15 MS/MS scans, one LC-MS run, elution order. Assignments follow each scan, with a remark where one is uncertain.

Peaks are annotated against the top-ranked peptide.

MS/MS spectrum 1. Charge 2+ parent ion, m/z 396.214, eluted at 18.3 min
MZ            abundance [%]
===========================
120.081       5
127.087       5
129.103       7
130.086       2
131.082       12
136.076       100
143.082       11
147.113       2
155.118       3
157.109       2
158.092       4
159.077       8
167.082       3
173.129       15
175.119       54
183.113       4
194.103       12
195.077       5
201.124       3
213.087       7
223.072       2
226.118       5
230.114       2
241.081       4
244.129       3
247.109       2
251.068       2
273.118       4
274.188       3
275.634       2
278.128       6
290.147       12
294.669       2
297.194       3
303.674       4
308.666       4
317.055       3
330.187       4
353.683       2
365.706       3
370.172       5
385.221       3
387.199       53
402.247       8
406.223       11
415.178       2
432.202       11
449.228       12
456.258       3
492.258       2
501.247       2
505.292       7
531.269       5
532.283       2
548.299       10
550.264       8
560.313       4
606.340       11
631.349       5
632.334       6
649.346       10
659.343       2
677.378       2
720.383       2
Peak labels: 143.082 -> b2, 157.109 -> y1-H2O, 158.092 -> y1-NH3, 175.119 -> y1, 226.118 -> b3-H2O, 244.129 -> b3, 278.128 -> y2, 432.202 -> y3-NH3, 449.228 -> y3, 531.269 -> y4-NH3, 548.299 -> y4, 649.346 -> y5, 720.383 -> y6
Top candidate: AATVK[+43.0058]CR - 40% / something unlisted - 60%
Neutral mass: 790.413 Da

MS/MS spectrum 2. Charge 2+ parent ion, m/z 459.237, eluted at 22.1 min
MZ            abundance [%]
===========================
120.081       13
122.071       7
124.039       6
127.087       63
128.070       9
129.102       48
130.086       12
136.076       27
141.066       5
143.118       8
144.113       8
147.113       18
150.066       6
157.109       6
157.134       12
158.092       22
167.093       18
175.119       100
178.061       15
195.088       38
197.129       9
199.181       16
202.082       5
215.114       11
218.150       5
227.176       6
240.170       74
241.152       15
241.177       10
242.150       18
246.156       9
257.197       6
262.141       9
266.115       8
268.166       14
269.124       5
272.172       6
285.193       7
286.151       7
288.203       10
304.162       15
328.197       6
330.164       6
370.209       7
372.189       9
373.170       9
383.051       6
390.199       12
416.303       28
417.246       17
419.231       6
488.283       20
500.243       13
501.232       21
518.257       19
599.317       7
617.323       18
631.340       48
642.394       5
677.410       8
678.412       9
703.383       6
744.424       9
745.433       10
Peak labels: 157.109 -> y1-H2O, 158.092 -> y1-NH3, 175.119 -> y1, 286.151 -> y2-H2O, 304.162 -> y2, 372.189 -> int K(carb)EA, 417.246 -> y3, 488.283 -> y4, 501.232 -> b4, 599.317 -> y5-H2O, 617.323 -> y5
Top candidate: EK(carb)EALER - 80% / (carb)-EKEALER - 10%
The peaks do not settle the modification site.
Neutral mass: 916.459 Da

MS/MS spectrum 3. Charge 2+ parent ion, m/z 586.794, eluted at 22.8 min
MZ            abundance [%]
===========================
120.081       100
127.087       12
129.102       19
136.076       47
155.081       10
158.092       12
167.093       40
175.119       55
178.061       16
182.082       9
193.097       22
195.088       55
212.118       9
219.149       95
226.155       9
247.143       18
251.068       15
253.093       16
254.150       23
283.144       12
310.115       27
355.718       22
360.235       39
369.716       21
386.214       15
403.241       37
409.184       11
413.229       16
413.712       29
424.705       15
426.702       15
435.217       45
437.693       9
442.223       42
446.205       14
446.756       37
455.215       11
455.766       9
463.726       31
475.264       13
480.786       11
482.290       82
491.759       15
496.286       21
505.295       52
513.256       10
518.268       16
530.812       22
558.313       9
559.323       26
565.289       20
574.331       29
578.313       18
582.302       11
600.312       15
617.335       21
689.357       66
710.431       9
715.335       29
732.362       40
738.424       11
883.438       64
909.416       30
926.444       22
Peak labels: 120.081 -> imm(F), 158.092 -> y1-NH3, 175.119 -> y1, 219.149 -> a2, 247.143 -> b2, 310.115 -> int GHD, 386.214 -> y3-NH3, 403.241 -> y3, 409.184 -> int VGHD, 426.702 -> y7-NH3++, 435.217 -> y7++, 455.215 -> y8-NH3++, 463.726 -> y8++, 513.256 -> y9++, 518.268 -> y4, 600.312 -> y5-NH3, 617.335 -> y5, 715.335 -> y6-NH3, 732.362 -> y6, 909.416 -> y8-NH3, 926.444 -> y8
Top candidate: FVGHDVDGK(carb)R - 80% / something unlisted - 20%
Neutral mass: 1171.573 Da

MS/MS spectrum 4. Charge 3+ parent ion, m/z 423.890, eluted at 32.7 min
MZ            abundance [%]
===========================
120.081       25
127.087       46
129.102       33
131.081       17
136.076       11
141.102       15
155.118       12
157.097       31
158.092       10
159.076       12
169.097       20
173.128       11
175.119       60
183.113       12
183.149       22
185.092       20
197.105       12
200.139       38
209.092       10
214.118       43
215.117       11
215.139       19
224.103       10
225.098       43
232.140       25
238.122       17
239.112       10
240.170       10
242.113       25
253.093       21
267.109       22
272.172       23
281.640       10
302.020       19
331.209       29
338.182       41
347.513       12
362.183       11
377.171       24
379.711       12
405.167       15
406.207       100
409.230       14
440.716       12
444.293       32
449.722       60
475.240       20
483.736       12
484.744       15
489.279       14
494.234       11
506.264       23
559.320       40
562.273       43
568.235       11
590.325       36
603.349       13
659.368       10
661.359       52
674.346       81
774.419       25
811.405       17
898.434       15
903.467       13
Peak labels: 136.076 -> imm(Y), 158.092 -> y1-NH3, 175.119 -> y1, 200.139 -> a2, 238.122 -> y3++, 281.640 -> y4++, 338.182 -> y2, 347.513 -> y8+++, 475.240 -> y3, 494.234 -> b4, 562.273 -> y4, 774.419 -> y6, 903.467 -> y7
Top candidate: NLHELVSHYR as its M+2 isotope - 90%
Modified residues: none; Protein: non-specific protein-tyrosine kinase (PTSG_10481, F2UPS8); Neutral mass: 1268.648 Da (M+2 peak)

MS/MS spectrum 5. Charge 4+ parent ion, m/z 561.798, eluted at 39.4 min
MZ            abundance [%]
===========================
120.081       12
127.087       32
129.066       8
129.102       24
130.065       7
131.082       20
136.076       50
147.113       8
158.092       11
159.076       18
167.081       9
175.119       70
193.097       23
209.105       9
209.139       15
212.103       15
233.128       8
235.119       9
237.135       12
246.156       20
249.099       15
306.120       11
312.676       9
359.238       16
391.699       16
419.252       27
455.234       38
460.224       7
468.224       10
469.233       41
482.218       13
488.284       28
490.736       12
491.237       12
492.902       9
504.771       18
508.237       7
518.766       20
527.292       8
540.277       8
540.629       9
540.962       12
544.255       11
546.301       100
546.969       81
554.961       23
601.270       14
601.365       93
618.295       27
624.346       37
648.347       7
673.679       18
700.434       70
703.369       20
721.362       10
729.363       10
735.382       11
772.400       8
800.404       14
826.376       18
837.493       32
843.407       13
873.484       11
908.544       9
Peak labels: 129.102 -> y1-H2O, 131.082 -> a2, 147.113 -> y1, 159.076 -> b2, 312.676 -> y6++, 460.224 -> b9-H2O++, 527.292 -> y5, 624.346 -> y6, 735.382 -> y7-NH3
Top candidate: ASPNSATK(carb)HEILTVQPHATAK - 35% / something unlisted - 65%
Neutral mass: 2243.163 Da

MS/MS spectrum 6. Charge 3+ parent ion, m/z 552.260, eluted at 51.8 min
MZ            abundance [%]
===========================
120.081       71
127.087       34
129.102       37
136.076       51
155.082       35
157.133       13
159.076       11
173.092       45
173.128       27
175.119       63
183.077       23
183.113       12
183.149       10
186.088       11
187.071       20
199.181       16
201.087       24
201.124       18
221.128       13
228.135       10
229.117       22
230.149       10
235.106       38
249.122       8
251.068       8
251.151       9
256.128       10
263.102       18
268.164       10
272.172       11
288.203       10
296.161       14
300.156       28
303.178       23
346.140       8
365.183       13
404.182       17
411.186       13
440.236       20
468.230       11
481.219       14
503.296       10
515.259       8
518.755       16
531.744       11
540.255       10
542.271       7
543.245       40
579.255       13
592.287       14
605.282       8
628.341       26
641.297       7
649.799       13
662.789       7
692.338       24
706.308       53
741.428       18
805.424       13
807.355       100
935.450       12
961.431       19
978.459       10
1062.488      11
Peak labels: no assignments
Top candidate: no reliable match
Neutral mass: 1653.758 Da

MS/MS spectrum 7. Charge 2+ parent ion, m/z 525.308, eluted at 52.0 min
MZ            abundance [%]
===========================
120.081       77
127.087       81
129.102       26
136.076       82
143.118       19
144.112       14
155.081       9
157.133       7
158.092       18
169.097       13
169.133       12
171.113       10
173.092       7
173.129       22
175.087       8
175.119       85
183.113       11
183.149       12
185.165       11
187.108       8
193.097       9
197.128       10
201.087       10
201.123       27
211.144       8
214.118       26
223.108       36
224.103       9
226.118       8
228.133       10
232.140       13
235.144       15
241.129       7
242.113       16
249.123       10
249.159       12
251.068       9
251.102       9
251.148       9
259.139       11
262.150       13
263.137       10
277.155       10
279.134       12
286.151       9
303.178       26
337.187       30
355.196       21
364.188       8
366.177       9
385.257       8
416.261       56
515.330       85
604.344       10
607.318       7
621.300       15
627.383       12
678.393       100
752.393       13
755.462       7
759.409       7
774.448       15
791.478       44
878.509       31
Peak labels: 136.076 -> imm(Y), 144.112 -> a1, 158.092 -> y1-NH3, 173.129 -> int SL-CO, 175.119 -> y1, 183.113 -> int SL-H2O, 201.123 -> int SL, 232.140 -> y2, 235.144 -> int YV-CO, 241.129 -> b2-H2O, 242.113 -> b2-NH3, 249.159 -> int LY-CO, 259.139 -> b2, 263.137 -> int YV, 277.155 -> int LY, 286.151 -> y3-NH3, 303.178 -> y3, 355.196 -> b3-NH3, 364.188 -> int SLY, 416.261 -> y4, 515.330 -> y5, 678.393 -> y6, 774.448 -> y7-NH3, 791.478 -> y7, 878.509 -> y8
Top candidate: (carb)-KSLYVIAGR - 75% / K(carb)SLYVIAGR - 15%
The peaks do not settle the modification site.
Protein: HEAT repeat-containing protein 2 (PTSG_02038, F2TZP6); Neutral mass: 1048.601 Da

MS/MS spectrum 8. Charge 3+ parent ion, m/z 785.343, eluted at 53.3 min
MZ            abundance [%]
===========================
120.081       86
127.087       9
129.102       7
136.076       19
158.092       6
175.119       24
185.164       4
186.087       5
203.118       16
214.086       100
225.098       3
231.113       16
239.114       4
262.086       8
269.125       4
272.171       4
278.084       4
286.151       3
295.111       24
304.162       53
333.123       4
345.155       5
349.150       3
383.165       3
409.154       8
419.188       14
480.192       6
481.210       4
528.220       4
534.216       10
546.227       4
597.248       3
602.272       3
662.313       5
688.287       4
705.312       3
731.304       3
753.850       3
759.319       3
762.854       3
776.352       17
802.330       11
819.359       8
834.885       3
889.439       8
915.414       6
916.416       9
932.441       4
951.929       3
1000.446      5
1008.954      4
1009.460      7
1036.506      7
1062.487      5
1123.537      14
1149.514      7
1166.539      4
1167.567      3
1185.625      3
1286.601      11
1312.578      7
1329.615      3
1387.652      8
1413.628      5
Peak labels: no assignments
Top candidate: unidentified
Neutral mass: 2353.007 Da

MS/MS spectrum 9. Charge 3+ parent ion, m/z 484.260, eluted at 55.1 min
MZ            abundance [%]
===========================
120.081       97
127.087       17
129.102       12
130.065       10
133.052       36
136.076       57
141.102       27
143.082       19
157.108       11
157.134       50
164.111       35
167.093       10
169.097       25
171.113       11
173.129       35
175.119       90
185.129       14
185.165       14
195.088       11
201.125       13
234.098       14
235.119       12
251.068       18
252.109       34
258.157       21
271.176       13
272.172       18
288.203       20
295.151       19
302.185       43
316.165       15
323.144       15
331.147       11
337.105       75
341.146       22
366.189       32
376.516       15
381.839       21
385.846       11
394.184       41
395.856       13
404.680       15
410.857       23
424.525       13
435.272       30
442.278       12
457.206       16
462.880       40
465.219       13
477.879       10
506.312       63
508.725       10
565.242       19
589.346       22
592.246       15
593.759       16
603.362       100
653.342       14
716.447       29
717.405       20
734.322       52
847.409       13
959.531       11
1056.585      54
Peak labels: 120.081 -> imm(F), 143.082 -> b2, 157.108 -> y1-H2O, 175.119 -> y1, 252.109 -> int GGH, 271.176 -> y2-NH3, 288.203 -> y2, 302.185 -> y5++, 316.165 -> int PAF, 323.144 -> int AGGH, 341.146 -> int PAGD, 366.189 -> a5, 394.184 -> b5, 435.272 -> y3, 506.312 -> y4, 603.362 -> y5, 716.447 -> y6, 734.322 -> b9, 847.409 -> b10, 959.531 -> y9, 1056.585 -> y10
Top candidate: AAGGHPAGDLPAFLR as its M+1 isotope - 99%
Modified residues: none; Protein: Uncharacterized protein (PTSG_01033, F2TY72); Neutral mass: 1449.758 Da (M+1 peak)

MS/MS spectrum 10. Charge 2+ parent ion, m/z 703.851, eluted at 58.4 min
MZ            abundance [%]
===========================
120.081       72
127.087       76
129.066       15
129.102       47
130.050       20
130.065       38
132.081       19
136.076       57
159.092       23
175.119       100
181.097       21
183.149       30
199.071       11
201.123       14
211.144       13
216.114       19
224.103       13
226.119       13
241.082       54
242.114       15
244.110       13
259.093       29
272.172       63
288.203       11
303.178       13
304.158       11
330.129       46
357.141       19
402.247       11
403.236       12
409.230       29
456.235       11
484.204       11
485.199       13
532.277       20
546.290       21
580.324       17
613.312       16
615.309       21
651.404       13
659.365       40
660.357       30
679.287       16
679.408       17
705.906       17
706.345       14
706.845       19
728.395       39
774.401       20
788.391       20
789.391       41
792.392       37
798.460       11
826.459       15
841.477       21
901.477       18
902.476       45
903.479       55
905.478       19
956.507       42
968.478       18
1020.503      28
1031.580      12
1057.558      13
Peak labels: 129.066 -> b2, 175.119 -> y1, 304.158 -> y2, 485.199 -> b5-NH3, 532.277 -> y4, 615.309 -> b6, 728.395 -> b7, 792.392 -> y6, 841.477 -> y7-CH4SO, 905.478 -> y7, 956.507 -> y8-CH4SO, 1020.503 -> y8
Top candidate: GASK(carb)DILM(ox)EVER - 85% / something unlisted - 15%
Modified residues: carbamylation on K4 and oxidation on M8; Protein: T-complex protein 1 subunit gamma (PTSG_06459, F2UFV4); Neutral mass: 1405.687 Da

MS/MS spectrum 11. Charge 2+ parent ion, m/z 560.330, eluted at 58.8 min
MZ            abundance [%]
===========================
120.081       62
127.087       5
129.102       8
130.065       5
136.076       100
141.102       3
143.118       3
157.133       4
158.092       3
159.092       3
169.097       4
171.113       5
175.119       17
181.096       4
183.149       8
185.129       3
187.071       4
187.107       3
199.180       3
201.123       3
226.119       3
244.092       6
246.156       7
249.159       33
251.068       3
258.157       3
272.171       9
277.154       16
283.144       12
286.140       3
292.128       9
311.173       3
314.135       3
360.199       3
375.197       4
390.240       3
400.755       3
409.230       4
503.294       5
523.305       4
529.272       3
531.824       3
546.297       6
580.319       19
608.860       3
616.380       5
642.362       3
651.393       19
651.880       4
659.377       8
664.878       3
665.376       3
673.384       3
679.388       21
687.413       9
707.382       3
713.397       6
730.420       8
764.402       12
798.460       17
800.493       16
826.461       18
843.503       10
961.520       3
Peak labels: 136.076 -> imm(Y), 158.092 -> y1-NH3, 175.119 -> y1, 246.156 -> y2, 249.159 -> a2, 277.154 -> b2, 375.197 -> y3, 390.240 -> b3, 529.272 -> y4-NH3, 546.297 -> y4, 642.362 -> y5-NH3, 659.377 -> y5, 713.397 -> y6-NH3, 730.420 -> y6, 843.503 -> y7
Top candidate: YLLAIK(carb)EAR - 90%
Modified residues: carbamylation on K6; Protein: PX domain-containing protein (PTSG_01853, F2TZ52); Neutral mass: 1118.645 Da

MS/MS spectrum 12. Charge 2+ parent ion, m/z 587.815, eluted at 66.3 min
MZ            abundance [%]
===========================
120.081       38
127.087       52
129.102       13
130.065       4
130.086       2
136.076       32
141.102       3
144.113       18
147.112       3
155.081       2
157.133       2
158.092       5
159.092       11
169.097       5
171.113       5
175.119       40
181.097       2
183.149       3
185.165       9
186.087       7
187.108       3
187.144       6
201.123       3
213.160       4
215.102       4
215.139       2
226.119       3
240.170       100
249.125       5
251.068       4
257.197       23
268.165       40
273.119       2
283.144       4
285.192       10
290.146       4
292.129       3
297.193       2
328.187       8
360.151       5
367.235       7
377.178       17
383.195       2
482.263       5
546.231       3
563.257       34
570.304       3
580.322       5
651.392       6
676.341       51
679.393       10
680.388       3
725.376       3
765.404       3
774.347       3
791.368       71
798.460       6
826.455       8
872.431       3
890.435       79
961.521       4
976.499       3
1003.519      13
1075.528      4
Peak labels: 144.113 -> a1, 158.092 -> y1-NH3, 159.092 -> imm(W), 175.119 -> y1, 185.165 -> int LV-CO, 187.108 -> int VD-CO, 213.160 -> int LV, 215.102 -> int VD, 257.197 -> a2, 268.165 -> b2-NH3, 273.119 -> y2-NH3, 285.192 -> b2, 290.146 -> y2, 328.187 -> int LVD, 360.151 -> y3-NH3, 367.235 -> b3-NH3, 377.178 -> y3, 482.263 -> b4-NH3, 546.231 -> y4-NH3, 563.257 -> y4, 676.341 -> y5, 774.347 -> y6-NH3, 791.368 -> y6, 872.431 -> y7-H2O, 890.435 -> y7, 1003.519 -> y8
Top candidate: K(carb)LVDLWSDR - 55% / (carb)-KLVDLWSDR - 35%
The peaks do not settle the modification site.
Protein: Glutamine-dependent NAD(+) synthetase (PTSG_03736, F2U6F5); Neutral mass: 1173.615 Da

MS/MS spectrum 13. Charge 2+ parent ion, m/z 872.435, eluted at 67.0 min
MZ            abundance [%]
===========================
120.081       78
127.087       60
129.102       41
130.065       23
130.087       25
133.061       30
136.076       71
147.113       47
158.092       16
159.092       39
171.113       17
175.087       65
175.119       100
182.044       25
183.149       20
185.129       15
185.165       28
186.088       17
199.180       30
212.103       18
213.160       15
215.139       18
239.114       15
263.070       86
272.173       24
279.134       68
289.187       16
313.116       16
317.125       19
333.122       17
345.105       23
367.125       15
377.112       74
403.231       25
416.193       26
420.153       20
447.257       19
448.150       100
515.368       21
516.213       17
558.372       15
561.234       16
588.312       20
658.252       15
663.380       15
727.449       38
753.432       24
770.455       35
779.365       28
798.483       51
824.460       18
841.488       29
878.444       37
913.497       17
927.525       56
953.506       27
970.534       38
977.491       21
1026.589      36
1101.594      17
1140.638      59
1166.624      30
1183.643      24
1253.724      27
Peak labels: 158.092 -> y1-NH3, 175.119 -> y1, 263.070 -> b2, 313.116 -> b3-CH4SO, 333.122 -> int M(ox)NA, 377.112 -> b3, 420.153 -> a4, 448.150 -> b4, 558.372 -> y4, 561.234 -> b5, 658.252 -> b6-NH3, 753.432 -> y6-NH3, 770.455 -> y6, 824.460 -> y7-NH3, 841.488 -> y7, 953.506 -> y8-NH3, 970.534 -> y8, 1166.624 -> y10-NH3, 1183.643 -> y10
Top candidate: DM(ox)NALNVEAPDVLK(carb)R - 80% / something unlisted - 20%
Neutral mass: 1742.855 Da

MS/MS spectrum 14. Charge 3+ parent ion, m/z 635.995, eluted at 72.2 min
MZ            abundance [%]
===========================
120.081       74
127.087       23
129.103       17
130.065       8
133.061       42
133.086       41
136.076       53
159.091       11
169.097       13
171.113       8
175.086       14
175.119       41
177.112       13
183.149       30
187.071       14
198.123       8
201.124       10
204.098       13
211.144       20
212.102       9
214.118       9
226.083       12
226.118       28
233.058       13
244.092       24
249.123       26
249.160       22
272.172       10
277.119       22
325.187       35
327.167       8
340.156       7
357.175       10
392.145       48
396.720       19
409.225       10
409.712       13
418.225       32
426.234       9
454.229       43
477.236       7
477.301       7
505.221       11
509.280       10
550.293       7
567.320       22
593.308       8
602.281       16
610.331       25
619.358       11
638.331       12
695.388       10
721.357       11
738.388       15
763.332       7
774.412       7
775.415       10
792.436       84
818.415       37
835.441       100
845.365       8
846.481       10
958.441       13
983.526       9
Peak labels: 120.081 -> imm(F), 136.076 -> imm(Y), 175.119 -> y1, 183.149 -> int LP-CO, 198.123 -> int PQ-CO, 211.144 -> int LP, 226.083 -> int NE-H2O, 226.118 -> int PQ, 244.092 -> int NE, 249.123 -> a2, 277.119 -> b2, 325.187 -> int PLN, 327.167 -> int PQT, 357.175 -> int LNE, 392.145 -> b3, 409.712 -> y6-NH3++, 418.225 -> y6++, 454.229 -> int PLNE, 509.280 -> y3, 593.308 -> y4-NH3, 602.281 -> b5, 610.331 -> y4, 721.357 -> y5-NH3, 738.388 -> y5, 818.415 -> y6-NH3, 835.441 -> y6
Top candidate: FEDLPLNELPQTYK(carb)R - 90%
Modified residues: carbamylation on K14; Protein: Uncharacterized protein (PTSG_12615, F2UHD6); Neutral mass: 1904.963 Da

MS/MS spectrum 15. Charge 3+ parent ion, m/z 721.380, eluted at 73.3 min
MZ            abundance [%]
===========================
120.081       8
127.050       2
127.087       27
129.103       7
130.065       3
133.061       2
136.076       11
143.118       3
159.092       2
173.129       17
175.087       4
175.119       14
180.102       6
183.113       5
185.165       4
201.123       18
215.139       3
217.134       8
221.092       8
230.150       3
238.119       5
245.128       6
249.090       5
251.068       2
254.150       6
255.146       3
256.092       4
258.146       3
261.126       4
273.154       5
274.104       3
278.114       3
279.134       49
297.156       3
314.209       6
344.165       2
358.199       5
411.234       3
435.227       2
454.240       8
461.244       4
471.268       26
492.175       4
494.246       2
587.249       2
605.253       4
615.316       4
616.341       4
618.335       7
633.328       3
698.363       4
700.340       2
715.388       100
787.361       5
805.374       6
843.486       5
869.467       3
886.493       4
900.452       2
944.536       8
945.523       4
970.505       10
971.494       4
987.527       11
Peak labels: 120.081 -> imm(F), 173.129 -> a2, 175.119 -> y1, 183.113 -> b2-H2O, 201.123 -> b2, 217.134 -> int PF-CO, 245.128 -> int PF, 249.090 -> int M(ox)T, 255.146 -> int TK(carb)-H2O, 258.146 -> int SAV, 261.126 -> int IM(ox), 273.154 -> int TK(carb), 297.156 -> int PAQ, 314.209 -> b3, 358.199 -> y6++, 454.240 -> y4-NH3, 461.244 -> b4, 471.268 -> y4, 615.316 -> b6-H2O, 618.335 -> y5, 633.328 -> b6, 698.363 -> y6-NH3, 715.388 -> y6, 787.361 -> b8-H2O, 805.374 -> b8, 869.467 -> y7-NH3, 886.493 -> y7, 900.452 -> b9-H2O, 970.505 -> y8-NH3, 987.527 -> y8
Top candidate: SIIM(ox)TAGDLSAVTK(carb)PFPAQR - 90%
Modified residues: oxidation on M4 and carbamylation on K14; Protein: Phosphodiesterase (PTSG_11971, F2U4B8); Neutral mass: 2161.118 Da

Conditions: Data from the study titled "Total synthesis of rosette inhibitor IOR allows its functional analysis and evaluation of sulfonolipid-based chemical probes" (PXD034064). The digestion used trypsin.